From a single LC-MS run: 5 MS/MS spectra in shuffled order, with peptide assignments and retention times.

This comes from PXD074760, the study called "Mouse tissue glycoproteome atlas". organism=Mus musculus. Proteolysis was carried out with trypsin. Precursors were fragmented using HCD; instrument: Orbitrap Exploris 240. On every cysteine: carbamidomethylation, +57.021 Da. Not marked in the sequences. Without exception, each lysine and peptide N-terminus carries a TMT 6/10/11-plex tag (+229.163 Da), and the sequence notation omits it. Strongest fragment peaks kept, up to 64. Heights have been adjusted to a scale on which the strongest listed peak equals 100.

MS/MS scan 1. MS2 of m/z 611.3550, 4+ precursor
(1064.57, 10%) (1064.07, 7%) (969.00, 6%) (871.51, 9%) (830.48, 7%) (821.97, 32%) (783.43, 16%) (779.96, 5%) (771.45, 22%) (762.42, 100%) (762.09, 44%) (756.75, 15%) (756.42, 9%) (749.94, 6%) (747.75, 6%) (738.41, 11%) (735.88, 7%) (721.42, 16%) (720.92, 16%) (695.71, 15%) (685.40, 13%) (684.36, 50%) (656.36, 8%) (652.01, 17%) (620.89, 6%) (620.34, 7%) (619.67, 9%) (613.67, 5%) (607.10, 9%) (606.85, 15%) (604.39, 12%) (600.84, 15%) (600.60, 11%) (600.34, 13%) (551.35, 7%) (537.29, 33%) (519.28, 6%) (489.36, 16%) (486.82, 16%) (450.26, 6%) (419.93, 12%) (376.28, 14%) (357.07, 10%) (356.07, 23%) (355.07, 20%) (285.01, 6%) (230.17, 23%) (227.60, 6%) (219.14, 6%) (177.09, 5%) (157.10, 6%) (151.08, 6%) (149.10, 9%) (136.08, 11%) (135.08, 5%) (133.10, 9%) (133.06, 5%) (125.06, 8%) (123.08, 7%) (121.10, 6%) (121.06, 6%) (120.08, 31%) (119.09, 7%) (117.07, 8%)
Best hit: GYSFVTTAEREIVRDIK [very high]
Fragment ions: 684.36 (b4), 537.29 (b3), 821.97 (y12-NH3++), 120.08 (immonium F), 230.17 (intact tag), 771.45 (y11-NH3++), 652.01 (b15+++), 489.36 (y2), 486.82 (y6++), 721.42 (y10-NH3++ iso1), 783.43 (b5), 720.92 (y10-NH3++), 606.85 (precursor-H2O++++), 376.28 (y1), 685.40 (y9-NH3++), 604.39 (y3), 419.93 (y8+++), 136.08 (immonium Y), 871.51 (y13-NH3++), 607.10 (precursor-NH3++++), 656.36 (a4), 735.88 (b11++), 830.48 (y12++), 551.35 (y7++), 450.26 (b2), 969.00 (b15-NH3++), 620.89 (y8-NH3++), 519.28 (b3-H2O), 613.67 (b14+++), 779.96 (y11++)
RT (min): 66.2

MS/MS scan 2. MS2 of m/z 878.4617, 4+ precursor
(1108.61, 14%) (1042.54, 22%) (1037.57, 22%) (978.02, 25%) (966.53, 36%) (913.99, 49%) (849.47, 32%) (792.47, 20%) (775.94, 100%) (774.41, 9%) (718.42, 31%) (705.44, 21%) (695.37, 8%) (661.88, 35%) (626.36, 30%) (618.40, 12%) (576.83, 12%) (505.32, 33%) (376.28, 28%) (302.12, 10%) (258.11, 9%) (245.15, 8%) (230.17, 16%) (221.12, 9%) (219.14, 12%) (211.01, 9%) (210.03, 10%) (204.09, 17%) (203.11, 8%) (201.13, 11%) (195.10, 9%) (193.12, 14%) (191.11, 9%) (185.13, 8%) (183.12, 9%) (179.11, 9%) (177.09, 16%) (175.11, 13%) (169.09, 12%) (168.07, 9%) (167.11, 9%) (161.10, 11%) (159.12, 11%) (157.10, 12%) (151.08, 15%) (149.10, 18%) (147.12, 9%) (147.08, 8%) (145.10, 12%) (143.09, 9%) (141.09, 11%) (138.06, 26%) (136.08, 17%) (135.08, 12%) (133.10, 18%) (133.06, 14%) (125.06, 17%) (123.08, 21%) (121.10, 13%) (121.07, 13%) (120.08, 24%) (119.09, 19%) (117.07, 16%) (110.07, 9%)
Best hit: EKLCYVALDFEQEM(+15.99)ATAASSSSLEK [very high]
Fragment ions: 775.94 (b9++), 913.99 (b11++), 966.53 (y7), 661.88 (b7++), 505.32 (y2), 849.47 (b10++), 718.42 (b8++), 626.36 (b6++), 376.28 (y1), 978.02 (b12++), 120.08 (immonium F), 1037.57 (y8), 1042.54 (b13++), 705.44 (y4), 792.47 (y5), 136.08 (immonium Y), 230.17 (intact tag), 1108.61 (y9), 618.40 (y3), 576.83 (b5++), 258.11 (internal-EQ)
RT (min): 64.1

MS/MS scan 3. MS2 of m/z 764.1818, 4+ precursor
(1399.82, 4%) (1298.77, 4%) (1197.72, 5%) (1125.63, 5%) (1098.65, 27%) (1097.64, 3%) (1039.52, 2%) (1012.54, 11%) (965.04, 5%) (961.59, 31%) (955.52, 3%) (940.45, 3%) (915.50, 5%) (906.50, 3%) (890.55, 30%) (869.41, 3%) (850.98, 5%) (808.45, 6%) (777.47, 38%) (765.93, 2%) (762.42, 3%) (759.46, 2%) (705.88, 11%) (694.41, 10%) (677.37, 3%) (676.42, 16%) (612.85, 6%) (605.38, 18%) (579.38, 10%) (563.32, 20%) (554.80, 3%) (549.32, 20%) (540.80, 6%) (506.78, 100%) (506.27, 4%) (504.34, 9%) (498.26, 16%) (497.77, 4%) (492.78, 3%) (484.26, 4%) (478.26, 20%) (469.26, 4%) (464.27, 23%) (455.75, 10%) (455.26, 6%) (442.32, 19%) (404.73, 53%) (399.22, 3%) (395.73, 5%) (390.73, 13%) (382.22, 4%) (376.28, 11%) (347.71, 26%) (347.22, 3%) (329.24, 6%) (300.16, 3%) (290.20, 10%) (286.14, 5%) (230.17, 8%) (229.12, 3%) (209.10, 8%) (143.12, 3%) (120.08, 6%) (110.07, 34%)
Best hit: VIHDNFGIVEGLMTTVHAITATQK [very high]
Fragment ions: 506.78 (b7++), 404.73 (b5++), 777.47 (y5), 110.07 (immonium H), 961.59 (y7), 890.55 (y6), 1098.65 (y8), 347.71 (b4++), 478.26 (b6++), 563.32 (b8++), 442.32 (b2), 605.38 (y3), 498.26 (b7-NH3++), 676.42 (y4), 1012.54 (b7), 705.88 (b11++), 376.28 (y1), 290.20 (b3++), 694.41 (b4), 579.38 (b3), 504.34 (y2), 230.17 (intact tag), 209.10 (internal-HA), 329.24 (b1), 612.85 (b9++), 120.08 (immonium F), 808.45 (b5), 1197.72 (y9), 286.14 (internal-VEG), 1125.63 (b8), 850.98 (y14++), 965.04 (y16++), 915.50 (y15++), 395.73 (b5-H2O++), 469.26 (b6-H2O++), 497.77 (b7-H2O++), 1298.77 (y10), 1399.82 (y11), 677.37 (b10++), 762.42 (b12++), 300.16 (internal-EGL), 906.50 (y15-H2O++), 229.12 (internal-VE), 399.22 (internal-GIVE), 554.80 (b8-NH3++), 955.52 (b6), 759.46 (y5-H2O), 765.93 (y12++)
RT (min): 84.2

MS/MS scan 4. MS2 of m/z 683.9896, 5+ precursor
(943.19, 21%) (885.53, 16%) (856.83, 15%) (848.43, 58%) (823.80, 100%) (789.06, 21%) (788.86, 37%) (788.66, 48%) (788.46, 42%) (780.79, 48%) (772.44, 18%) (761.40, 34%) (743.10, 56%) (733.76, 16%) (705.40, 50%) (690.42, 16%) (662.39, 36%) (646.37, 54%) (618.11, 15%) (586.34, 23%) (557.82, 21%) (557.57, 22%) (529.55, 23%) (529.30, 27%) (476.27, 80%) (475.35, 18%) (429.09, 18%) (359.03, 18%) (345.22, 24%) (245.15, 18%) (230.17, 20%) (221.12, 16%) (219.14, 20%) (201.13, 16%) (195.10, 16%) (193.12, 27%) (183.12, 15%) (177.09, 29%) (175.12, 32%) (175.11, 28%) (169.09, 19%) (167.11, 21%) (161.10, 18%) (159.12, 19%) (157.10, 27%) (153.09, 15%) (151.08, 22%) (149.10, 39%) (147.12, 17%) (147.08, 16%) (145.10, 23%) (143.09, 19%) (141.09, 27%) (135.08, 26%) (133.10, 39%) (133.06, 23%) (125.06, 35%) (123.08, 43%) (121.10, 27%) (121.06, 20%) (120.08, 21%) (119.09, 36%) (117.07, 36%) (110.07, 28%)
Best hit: IENHEGVKKFDEILEVSDGIMVAR [very high]
Fragment ions: 823.80 (b15+++), 476.27 (y4), 848.43 (y8), 743.10 (b13+++), 646.37 (y6), 705.40 (b12+++), 780.79 (b14+++), 662.39 (b11+++), 761.40 (y7), 175.12 (y1), 110.07 (immonium H), 345.22 (y3), 586.34 (b3), 120.08 (immonium F), 943.19 (b19+++), 230.17 (intact tag), 856.83 (b16+++)
RT (min): 66.7

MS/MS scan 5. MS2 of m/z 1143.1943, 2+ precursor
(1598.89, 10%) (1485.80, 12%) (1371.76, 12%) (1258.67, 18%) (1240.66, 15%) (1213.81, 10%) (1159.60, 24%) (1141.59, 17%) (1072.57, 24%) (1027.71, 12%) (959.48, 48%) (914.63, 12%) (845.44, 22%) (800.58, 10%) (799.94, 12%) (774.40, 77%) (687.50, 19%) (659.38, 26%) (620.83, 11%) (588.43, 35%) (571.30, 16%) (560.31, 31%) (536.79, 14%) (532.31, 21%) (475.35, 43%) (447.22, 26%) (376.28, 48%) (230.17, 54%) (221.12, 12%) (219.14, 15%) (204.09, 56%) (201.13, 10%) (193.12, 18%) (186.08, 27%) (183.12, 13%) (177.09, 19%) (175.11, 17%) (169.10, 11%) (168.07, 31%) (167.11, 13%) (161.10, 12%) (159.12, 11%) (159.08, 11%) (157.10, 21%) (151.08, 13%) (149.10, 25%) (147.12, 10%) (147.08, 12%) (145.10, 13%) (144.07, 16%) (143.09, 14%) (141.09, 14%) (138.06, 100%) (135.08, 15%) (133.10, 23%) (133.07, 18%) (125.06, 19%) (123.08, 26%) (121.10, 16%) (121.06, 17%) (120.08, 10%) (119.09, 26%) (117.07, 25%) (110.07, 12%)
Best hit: GCIVDANLSVLNLVIVK [very high]
Fragment ions: 774.40 (b5), 230.17 (intact tag), 376.28 (y1), 959.48 (b7), 475.35 (y2), 588.43 (y3), 560.31 (b3), 447.22 (b2), 659.38 (b4), 1159.60 (b9), 1072.57 (b8), 845.44 (b6), 532.31 (a3), 687.50 (y4), 1258.67 (b10), 1141.59 (b9-H2O), 1240.66 (b10-H2O), 1371.76 (b11), 1485.80 (b12), 914.63 (y6), 1027.71 (y7), 800.58 (y5), 1213.81 (y9), 1598.89 (b13)
RT (min): 82.9